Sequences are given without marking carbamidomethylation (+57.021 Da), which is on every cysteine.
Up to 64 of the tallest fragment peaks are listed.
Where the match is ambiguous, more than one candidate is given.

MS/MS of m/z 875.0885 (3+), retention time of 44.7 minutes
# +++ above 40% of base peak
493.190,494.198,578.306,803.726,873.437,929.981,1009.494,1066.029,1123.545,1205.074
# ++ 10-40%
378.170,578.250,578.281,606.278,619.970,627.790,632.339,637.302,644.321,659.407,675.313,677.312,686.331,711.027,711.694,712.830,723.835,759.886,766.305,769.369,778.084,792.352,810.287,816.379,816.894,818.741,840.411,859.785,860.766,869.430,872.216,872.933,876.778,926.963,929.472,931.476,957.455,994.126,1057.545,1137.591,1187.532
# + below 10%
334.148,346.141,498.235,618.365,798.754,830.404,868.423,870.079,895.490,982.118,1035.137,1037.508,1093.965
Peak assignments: 1009.49 [y17 2+] | 1205.07 [y20 2+] | 803.73 [y20 3+] | 1123.55 [y19 2+] | 873.44 [y15 2+ M+1] | 493.19 [b4] | 578.31 [y10 2+] | 1066.03 [y18 2+] | 929.98 [y16 2+ M+1] | 872.93 [y15 2+] | 578.28 [a5] | 929.47 [y16 2+] | 766.31 [b6] | 378.17 [b3] | 606.28 [b5] | 816.38 [y14 2+] | 1137.59 [y10-H2O] | 895.49 [y8] | 346.14 [int(DVM)]
Peptide call: DVYDLCILDVMMPYKDGYTLAK [0.90]
Error: +0.6 ppm | Share of listed intensity explained: 54% | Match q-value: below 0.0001

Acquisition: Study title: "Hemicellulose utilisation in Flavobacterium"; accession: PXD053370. Organism of origin: Flavobacterium sp. F52. Sample details: strain: DSM2064 (UW101); material: whole cells; medium: minimal A medium with glucose. The sample was digested using trypsin. Which instrument? Orbitrap Fusion.